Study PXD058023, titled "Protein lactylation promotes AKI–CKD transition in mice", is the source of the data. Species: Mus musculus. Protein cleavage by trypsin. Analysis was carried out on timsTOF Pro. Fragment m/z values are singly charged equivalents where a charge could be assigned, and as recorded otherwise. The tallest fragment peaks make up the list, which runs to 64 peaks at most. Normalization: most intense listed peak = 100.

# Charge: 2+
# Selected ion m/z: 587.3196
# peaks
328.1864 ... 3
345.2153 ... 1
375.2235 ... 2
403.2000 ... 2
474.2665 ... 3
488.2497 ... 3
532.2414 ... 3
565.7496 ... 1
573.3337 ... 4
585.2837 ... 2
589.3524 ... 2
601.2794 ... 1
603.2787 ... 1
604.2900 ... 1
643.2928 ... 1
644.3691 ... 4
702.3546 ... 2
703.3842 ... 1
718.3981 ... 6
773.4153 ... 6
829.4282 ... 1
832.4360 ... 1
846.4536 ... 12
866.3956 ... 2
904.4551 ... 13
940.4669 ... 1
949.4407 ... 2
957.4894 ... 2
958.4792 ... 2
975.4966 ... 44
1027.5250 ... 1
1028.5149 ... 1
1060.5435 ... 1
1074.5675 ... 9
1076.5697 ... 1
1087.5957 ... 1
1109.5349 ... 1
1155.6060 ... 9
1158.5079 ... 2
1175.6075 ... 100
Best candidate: VVEQEK[hydroxyisobutyryl]IDK
Estimated probability: 90%
Modifications: hydroxyisobutyrylation on K6
Precursor mass error: -3.6 ppm
Matched intensity: 35%
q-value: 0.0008
Termini: one end was not made by the enzyme
Residues the ladder does not order: I7-D8
Labelled peaks:
| m/z | ion |
|---|---|
| 375.2235 | y3 |
| 589.3524 | y4 |
| 718.3981 | y5 |
| 846.4536 | y6 |
| 975.4966 | y7 |
| 488.2497 | y7^2 |
| 1074.5675 | y8 |
| 328.1864 | b3 |
| 585.2837 | b5 |
| 1027.5250 | b8 |
| 829.4282 | y6-17 |
| 957.4894 | y7-18 |
| 958.4792 | y7-17 |
| 601.2794 | int. EQEK[hydroxyisobutyryl] |